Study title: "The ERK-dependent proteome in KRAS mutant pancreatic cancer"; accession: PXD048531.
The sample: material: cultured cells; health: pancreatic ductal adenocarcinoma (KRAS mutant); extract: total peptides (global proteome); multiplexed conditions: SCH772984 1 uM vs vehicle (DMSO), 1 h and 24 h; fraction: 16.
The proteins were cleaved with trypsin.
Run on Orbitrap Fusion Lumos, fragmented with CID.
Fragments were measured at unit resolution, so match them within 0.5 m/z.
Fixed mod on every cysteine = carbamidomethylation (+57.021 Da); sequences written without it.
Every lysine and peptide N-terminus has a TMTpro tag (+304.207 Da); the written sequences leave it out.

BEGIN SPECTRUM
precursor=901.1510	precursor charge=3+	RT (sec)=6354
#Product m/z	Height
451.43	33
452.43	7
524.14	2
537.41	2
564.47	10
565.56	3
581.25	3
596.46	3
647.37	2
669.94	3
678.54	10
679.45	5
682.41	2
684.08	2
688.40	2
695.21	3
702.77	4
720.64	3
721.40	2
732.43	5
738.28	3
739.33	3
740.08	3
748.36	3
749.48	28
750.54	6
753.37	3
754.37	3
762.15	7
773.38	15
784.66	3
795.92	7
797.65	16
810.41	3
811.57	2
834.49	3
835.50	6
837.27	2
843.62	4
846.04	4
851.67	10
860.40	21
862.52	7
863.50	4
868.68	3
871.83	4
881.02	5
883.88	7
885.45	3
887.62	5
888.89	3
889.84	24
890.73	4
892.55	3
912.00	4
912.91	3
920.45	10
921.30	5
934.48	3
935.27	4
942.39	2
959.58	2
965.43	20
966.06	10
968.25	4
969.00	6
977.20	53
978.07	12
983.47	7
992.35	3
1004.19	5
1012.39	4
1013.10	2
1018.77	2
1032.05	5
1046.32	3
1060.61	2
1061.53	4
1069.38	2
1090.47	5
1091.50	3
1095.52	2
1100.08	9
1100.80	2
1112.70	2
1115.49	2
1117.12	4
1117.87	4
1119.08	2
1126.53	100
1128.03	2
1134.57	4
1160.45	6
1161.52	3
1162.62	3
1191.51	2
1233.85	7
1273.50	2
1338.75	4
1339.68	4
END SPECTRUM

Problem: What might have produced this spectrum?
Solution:
#1 WETLNDAGFTTANNIANLK (0.99)

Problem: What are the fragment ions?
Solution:
451.43  y1
452.43  y1 isotope
564.47  y2
565.56  y2 isotope
678.54  y3
679.45  y3 isotope
749.48  y4
750.54  y4 isotope
797.65  b12-H2O²⁺
834.49  b4
920.45  b14²⁺
977.20  b15²⁺
1126.53  b18²⁺
1134.57  b7
1338.75  b9
1339.68  b9 isotope

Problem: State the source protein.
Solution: Cyclin-dependent kinase 2-interacting protein (CINP, Q9BW66), residues 37 to 55.